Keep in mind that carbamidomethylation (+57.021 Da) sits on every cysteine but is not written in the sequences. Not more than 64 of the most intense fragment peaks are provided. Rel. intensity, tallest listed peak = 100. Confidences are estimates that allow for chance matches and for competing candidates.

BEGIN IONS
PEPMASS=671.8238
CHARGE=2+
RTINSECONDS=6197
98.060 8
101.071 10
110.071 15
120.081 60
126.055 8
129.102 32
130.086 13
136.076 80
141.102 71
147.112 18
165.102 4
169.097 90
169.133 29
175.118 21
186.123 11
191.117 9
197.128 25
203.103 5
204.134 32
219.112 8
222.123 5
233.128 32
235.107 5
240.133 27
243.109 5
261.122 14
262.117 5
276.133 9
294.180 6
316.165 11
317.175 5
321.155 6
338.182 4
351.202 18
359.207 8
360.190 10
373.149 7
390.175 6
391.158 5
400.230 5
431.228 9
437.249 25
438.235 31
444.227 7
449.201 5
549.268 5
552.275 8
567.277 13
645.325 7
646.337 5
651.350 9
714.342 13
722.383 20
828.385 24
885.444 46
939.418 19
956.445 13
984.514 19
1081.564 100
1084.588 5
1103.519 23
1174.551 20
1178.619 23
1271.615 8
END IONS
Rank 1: APAFQNFESFGK
Probability correct: 0.99
Mods: none
Elemental formula: C63H87N15O18
Matched intensity: 53%
Cleavages seen: 11 of 11
Protein: Spectrin alpha chain (A0A5K4F8H0)
Taxon: Schistosoma mansoni
Marked peaks: imm Q 101.071 | imm F 120.081 | y1-H2O 129.102 | y1-NH3 130.086 | a2 141.102 | y1 147.112 | b2 169.097 | y2-H2O 186.123 | internal AF-CO 191.117 | y2 204.134 | internal AF 219.112 | b3-H2O 222.123 | internal SF 235.107 | b3 240.133 | internal QN 243.109 | internal NF 262.117 | internal FQ 276.133 | internal PAF 316.165 | y3 351.202 | internal NFE-H2O 373.149 | internal FQN 390.175 | internal NFE 391.158 | y4 438.235 | internal PAFQ 444.227 | y5-H2O 549.268 | y5 567.277 | y6 714.342 | y7 828.385 | y8-NH3 939.418 | y8 956.445 | y9 1103.519 | y10 1174.551 | y11 1271.615
Further peaks fit a co-eluting peptide: YPPVYAVDVYR, charge 2, m/z 671.34; its peaks: y1 175.118 | b2 261.122 | y2 338.182 | y3 437.249 | y4 552.275 | y5 651.350 | y6 722.383 | y7 885.444 | y8 984.514 | y9 1081.564 | y10 1178.619

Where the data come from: This one is from Schistosoma mansoni. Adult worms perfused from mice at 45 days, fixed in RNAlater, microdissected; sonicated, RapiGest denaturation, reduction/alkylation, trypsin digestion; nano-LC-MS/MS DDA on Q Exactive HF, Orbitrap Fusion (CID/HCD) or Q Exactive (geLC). Experimental condition: material: male posterior third (back end); time: adult, 45 days after mouse infection; sex: male. Proteins were cut into peptides with trypsin.